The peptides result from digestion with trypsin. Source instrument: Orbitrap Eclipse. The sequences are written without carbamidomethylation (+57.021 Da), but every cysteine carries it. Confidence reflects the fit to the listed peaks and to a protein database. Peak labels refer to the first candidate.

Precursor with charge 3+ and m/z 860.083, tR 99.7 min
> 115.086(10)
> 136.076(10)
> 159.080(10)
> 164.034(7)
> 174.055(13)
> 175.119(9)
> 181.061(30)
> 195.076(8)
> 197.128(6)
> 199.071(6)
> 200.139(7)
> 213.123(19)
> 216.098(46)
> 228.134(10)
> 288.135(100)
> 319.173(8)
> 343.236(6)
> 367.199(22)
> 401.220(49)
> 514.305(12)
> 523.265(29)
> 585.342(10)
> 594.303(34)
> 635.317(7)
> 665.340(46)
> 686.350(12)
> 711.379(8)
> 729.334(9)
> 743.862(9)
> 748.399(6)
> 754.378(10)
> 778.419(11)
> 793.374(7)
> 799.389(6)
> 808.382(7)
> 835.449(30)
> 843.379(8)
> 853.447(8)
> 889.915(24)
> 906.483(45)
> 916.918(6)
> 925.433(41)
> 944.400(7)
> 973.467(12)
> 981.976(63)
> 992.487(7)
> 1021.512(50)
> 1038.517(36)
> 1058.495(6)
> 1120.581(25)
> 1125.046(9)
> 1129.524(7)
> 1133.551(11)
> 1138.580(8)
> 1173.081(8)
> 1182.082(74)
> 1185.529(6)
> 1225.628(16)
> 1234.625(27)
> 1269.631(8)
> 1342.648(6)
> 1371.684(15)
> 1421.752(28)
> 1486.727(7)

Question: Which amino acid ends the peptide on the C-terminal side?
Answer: R, that is, arginine.

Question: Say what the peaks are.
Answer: y1 +R 175.119 | y3 +SG 319.173 | y5 +GF 523.265 | y6 +A 594.303 | y7 +A 665.340 | y8 +L 778.419 | y9 +G 835.449 | y10 +A 906.483 | y11 +D 1021.512 | y12 +V 1120.581 | y13 +N 1234.625 | y14 +H 1371.684 | y14++ 686.350 | y15++ +D 743.862 | y16++ +E 808.382 | y17++ +Y 889.915 | y18++ +A 925.433 | y19++ +L 981.976 | y20++ +I 1038.517 | y21++ +W[Trp->Kynurenin] 1133.551 | y22++ +P 1182.082 | b2 +SQ 216.098 | y18-NH3++ 916.918 | y19-NH3++ 973.467 | y21-NH3++ 1125.046 | y22-H2O++ 1173.081 | b2-NH3 199.071 | PW[Trp->Kynurenin] internal 288.135 | PW[Trp->Kynurenin]I internal 401.220 | PW[Trp->Kynurenin]IL internal 514.305 | PW[Trp->Kynurenin]ILA internal 585.342 | imm. Y 136.076

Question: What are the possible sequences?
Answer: SQPW[Trp->Kynurenin]ILAYEDHNVDAGLAAGFSGR - 0.90

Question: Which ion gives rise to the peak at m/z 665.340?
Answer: The annotation at m/z 665.340 is y7, which stands for the last 7 residues (AAGFSGR), charge 1+.

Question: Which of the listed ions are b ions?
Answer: b2.

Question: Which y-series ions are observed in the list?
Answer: y1, y3, y5, y6, y7, y8, y9, y10, y11, y12, y13, y14, y15, y16, y17, y18, y19, y20, y21 and y22.